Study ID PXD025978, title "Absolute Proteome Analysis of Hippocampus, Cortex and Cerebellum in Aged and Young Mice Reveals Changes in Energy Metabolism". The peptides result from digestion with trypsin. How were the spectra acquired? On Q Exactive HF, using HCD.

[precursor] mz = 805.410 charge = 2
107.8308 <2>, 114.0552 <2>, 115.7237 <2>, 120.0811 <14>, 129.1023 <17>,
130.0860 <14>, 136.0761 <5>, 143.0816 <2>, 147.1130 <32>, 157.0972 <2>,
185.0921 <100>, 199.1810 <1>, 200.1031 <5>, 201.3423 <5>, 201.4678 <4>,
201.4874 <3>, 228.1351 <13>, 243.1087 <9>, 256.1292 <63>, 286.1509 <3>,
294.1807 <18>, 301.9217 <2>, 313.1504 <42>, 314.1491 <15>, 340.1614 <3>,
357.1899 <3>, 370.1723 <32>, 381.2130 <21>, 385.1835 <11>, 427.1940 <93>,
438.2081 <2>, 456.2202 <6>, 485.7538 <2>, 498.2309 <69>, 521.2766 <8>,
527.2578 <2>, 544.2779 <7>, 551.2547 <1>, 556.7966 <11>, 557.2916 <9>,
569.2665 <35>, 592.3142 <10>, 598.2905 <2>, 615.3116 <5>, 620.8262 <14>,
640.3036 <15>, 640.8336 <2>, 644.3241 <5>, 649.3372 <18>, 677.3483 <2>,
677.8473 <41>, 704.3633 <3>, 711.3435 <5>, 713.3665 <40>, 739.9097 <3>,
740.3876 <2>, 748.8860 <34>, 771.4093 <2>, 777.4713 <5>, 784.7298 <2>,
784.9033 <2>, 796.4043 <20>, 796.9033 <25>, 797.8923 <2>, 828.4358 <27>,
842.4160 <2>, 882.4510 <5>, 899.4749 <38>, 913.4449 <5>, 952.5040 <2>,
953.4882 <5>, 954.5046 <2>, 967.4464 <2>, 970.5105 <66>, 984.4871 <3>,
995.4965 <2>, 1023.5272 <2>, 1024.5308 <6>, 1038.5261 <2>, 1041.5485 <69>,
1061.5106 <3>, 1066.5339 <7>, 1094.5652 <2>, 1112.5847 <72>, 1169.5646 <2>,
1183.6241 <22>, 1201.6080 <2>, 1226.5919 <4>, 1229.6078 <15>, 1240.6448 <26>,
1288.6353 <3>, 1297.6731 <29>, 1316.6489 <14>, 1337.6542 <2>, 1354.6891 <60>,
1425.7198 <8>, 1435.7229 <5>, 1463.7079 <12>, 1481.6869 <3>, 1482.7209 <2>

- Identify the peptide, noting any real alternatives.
  [+42.0106]-AAAGGGAAAAAGRAYSFK - firm, 99%

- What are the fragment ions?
  114.0552: b1, 120.0811: imm F, 129.1023: y1-H2O, 130.0860: y1-NH3, 136.0761: imm Y, 143.0816: int AA, 147.1130: y1, 157.0972: a2, 185.0921: b2, 200.1031: int AAG, 228.1351: a3, 243.1087: int AGGG, 256.1292: b3, 294.1807: y2, 313.1504: b4, 370.1723: b5, 381.2130: y3, 427.1940: b6, 498.2309: b7, 521.2766: y10++, 544.2779: y4, 551.2547: b8-H2O, 556.7966: y11++, 569.2665: b8, 592.3142: y12++, 598.2905: y5-NH3, 615.3116: y5, 620.8262: y13++, 640.3036: b9, 649.3372: y14++, 677.8473: y15++, 704.3633: y16-H2O++, 711.3435: b10, 713.3665: y16++, 748.8860: y17++, 771.4093: y6, 796.4043: precursor-H2O++, 796.9033: precursor-H2O++ isotope, 828.4358: y7, 882.4510: y8-NH3, 899.4749: y8, 952.5040: y9-H2O, 953.4882: y9-NH3, 970.5105: y9, 995.4965: b13, 1024.5308: y10-NH3, 1041.5485: y10, 1066.5339: b14, 1094.5652: y11-H2O, 1112.5847: y11, 1183.6241: y12, 1201.6080: a15, 1229.6078: b15, 1240.6448: y13, 1297.6731: y14, 1337.6542: y15-NH3, 1354.6891: y15, 1425.7198: y16, 1463.7079: b17

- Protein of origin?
  Ras-related protein Rab-21 (Rab21, P35282), residues 2 to 19.